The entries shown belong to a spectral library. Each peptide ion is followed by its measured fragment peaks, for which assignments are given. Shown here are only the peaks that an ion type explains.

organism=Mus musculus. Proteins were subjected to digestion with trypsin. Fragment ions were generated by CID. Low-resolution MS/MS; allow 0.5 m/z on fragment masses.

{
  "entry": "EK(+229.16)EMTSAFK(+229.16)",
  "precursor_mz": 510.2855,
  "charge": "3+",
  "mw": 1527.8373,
  "peaks": {"376.30": [40, "y1"], "377.34": [8, "y1+i"], "415.81": [10, "b5-18(2+)"], "424.94": [11, "b5(2+)"], "468.54": [12, "b6(2+)"], "503.77": [35, "b7(2+)"], "523.42": [100, "y2"], "524.39": [26, "y2+i"], "577.61": [26, "b8(2+)"], "594.47": [14, "y3"], "595.59": [5, "y3+i"], "681.44": [13, "y4"], "682.62": [6, "y4+i"], "747.48": [6, "b4"]}
}
Confidence: 95%